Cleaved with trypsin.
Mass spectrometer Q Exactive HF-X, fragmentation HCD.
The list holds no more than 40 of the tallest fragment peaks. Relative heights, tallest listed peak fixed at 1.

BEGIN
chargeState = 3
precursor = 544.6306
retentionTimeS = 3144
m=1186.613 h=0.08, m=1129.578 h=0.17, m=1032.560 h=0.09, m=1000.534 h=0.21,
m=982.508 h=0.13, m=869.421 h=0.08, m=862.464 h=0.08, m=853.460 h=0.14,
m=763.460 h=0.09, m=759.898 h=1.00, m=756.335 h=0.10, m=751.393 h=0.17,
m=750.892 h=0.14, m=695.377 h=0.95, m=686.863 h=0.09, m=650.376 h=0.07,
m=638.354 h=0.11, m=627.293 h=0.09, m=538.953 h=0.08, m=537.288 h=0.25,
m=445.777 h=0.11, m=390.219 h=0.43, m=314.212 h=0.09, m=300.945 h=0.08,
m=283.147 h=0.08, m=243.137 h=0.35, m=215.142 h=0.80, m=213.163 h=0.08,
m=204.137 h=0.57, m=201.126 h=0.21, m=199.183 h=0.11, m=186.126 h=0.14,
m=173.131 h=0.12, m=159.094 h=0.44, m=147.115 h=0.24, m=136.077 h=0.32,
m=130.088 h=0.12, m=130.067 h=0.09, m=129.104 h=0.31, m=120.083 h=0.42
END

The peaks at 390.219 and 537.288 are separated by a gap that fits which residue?
The step is 147.069; phenylalanine (F) has residue mass 147.068 and matches it.

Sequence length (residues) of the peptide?
Residue count: 14.

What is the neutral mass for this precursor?
1630.870 Da [(m/z − 1.00728) × 3].

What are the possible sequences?
IENSRPGDLLFWGK 0.99

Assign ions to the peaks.
759.898 y13++, 695.377 y12++, 215.142 a2+, 204.137 y2+, 159.094 imm. W, 390.219 y3+, 120.083 imm. F, 243.137 b2+, 129.104 y1-H2O+, 537.288 y4+, 147.115 y1+, 751.393 y13-H2O++ isotope, 750.892 y13-H2O++, 186.126 y2-H2O+, 982.508 b9+, 130.088 y1-NH3+, 638.354 y11++, 763.460 y6+, 686.863 y12-NH3++, 1032.560 y9+, 538.953 prec-NH3+++, 869.421 b8+, 650.376 y5+

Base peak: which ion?
You are looking at y13++ at m/z 759.898, which corresponds to the last 13 residues (ENSRPGDLLFWGK), charge 2+.

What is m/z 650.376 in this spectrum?
The ion y5+ gives the peak at m/z 650.376; it corresponds to the last 5 residues (LFWGK), charge 1+.

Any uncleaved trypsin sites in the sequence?
The peptide contains none.

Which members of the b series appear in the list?
b2, b8 and b9.